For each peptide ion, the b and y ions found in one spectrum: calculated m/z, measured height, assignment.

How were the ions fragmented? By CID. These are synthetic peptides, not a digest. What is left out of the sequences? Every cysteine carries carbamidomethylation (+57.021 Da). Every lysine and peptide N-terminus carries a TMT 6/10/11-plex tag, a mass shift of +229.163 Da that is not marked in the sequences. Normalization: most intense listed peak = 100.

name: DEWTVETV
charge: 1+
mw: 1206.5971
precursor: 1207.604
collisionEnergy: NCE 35
mass_to_charge: [345.197, 474.240, 660.319, 761.367, 860.435, 989.478, 1090.525]
rel_int: [3, 15, 21, 39, 54, 100, 49]
annotation: ["b1", "b2", "b3", "b4", "b5", "b6", "b7"]

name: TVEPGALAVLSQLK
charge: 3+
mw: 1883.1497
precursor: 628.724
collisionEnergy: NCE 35
mass_to_charge: [376.276, 409.271, 430.286, 458.805, 489.360, 494.324, 550.866, 559.329, 586.384, 614.895, 617.418, 704.450, 784.440, 817.534, 897.524, 916.603, 968.561, 1067.630, 1180.714]
rel_int: [100, 2, 1, 2, 71, 2, 1, 4, 3, 2, 25, 20, 6, 7, 4, 1, 8, 8, 1]
annotation: ["y1", "y5^2", "b2", "y6^2", "y2", "y7^2", "y8^2", "b3", "y9^2", "y10^2", "y3", "y4", "b6", "y5", "b7", "y6", "b8", "b9", "b10"]

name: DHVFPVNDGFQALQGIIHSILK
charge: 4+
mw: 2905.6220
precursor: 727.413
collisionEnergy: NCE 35
mass_to_charge: [241.632, 291.166, 301.726, 345.197, 364.700, 370.580, 376.276, 413.771, 450.961, 462.761, 470.313, 474.640, 482.256, 489.360, 517.326, 519.782, 555.366, 566.349, 577.296, 581.324, 585.356, 602.444, 605.806, 619.395, 623.698, 661.712, 675.937, 679.341, 689.476, 694.735, 711.456, 740.058, 743.370, 769.069, 775.485, 776.109, 778.888, 806.764, 809.132, 825.446, 826.535, 835.430, 844.458, 849.019, 854.818, 877.530, 899.460, 924.514, 927.970, 935.043, 939.619, 984.512, 992.065, 1038.557, 1041.599, 1090.125, 1153.584, 1163.660, 1209.642, 1210.605, 1213.194, 1281.723]
rel_int: [2, 3, 2, 3, 9, 2, 33, 13, 2, 17, 3, 2, 11, 34, 5, 13, 17, 2, 17, 32, 3, 9, 19, 30, 2, 16, 27, 21, 100, 12, 56, 9, 9, 16, 22, 18, 17, 10, 3, 4, 7, 15, 4, 5, 3, 12, 9, 7, 5, 12, 6, 8, 35, 2, 6, 19, 2, 1, 2, 4, 2, 1]
annotation: ["b2^2", "b3^2", "y3^2", "b1", "b4^2", "y8^3", "y1", "y5^2", "y10^3", "b6^2", "y6^2", "y11^3", "b2", "y2", "y12^3", "b7^2", "y8^2", "y13^3", "b8^2", "b3", "y14^3", "y3", "b9^2", "y9^2", "y15^3", "y16^3", "y10^2", "b10^2", "y4", "y17^3", "y11^2", "b18^3", "b11^2", "b19^3", "y12^2", "y19^3", "b12^2", "b20^3", "y20^3", "b5", "y5", "b13^2", "b21^3", "y13^2", "y21^3", "y14^2", "b14^2", "b6", "b15^2", "y15^2", "y6", "b16^2", "y16^2", "b7", "y17^2", "y18^2", "b8", "y19^2", "b20^2", "b9", "y20^2", "y21^2"]

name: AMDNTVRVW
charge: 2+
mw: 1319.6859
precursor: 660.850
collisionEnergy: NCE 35
mass_to_charge: [205.097, 301.207, 304.166, 432.248, 460.267, 509.271, 510.750, 547.275, 558.805, 559.335, 762.365, 774.426, 861.434, 889.453, 1017.535, 1020.493, 1116.603]
rel_int: [2, 15, 3, 7, 4, 97, 2, 100, 32, 17, 17, 90, 12, 9, 1, 13, 1]
annotation: ["y1", "b1", "y2", "b2", "y3", "b7^2", "y8^2", "b3", "b8^2", "y4", "b5", "y6", "b6", "y7", "b7", "y8", "b8"]

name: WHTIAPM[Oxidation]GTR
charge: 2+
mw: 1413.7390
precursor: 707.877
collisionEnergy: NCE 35
mass_to_charge: [333.188, 381.202, 416.250, 431.726, 468.269, 480.223, 500.256, 541.786, 553.308, 570.297, 577.276, 620.821, 648.313, 654.356, 761.397, 767.440, 838.477, 862.445, 935.530, 999.504, 1082.565, 1139.587, 1240.635]
rel_int: [7, 3, 96, 5, 7, 1, 15, 3, 52, 10, 46, 24, 57, 72, 38, 66, 100, 59, 83, 88, 2, 1, 15]
annotation: ["y3", "y7^2", "b1", "y8^2", "b6^2", "y4", "y9^2", "b7^2", "b2", "b8^2", "y5", "b9^2", "y6", "b3", "y7", "b4", "b5", "y8", "b6", "y9", "b7", "b8", "b9"]